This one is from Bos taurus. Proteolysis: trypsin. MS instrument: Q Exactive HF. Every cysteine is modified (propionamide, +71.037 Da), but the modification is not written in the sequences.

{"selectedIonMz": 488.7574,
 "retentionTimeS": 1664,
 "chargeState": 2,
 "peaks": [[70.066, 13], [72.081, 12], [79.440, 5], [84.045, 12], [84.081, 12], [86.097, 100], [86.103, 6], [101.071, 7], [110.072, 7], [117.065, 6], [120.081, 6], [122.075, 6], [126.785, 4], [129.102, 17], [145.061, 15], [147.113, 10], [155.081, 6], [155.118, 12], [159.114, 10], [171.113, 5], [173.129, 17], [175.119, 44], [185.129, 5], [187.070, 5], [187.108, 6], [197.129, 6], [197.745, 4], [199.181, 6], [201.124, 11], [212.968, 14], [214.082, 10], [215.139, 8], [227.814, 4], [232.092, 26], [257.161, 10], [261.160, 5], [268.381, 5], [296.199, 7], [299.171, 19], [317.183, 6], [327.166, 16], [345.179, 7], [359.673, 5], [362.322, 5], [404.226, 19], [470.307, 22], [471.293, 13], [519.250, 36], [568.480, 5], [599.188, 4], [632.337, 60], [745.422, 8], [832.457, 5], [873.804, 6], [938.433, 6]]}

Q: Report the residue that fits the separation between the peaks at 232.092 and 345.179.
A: gap=113.087; residue=leucine or isoleucine (L/I); residue mass=113.084

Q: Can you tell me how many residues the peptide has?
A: Residue count: 9.

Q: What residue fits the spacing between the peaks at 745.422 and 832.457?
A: Gap 87.035: serine (S), residue mass 87.032.

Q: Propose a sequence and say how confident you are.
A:
* SGSIIDQTR - 99%

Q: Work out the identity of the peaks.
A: immonium Q-17 84.045; immonium L/I 86.097; immonium Q 101.071; a2 117.065; b2 145.061; int(SI-28) 173.129; y1 175.119; int(SI) 201.124; b3-18 214.082; b3 232.092; a4 317.183; b4-18 327.166; b4 345.179; y3 404.226; y4 519.250; y5 632.337; y6 745.422; y7 832.457

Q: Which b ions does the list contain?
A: b2, b3 and b4.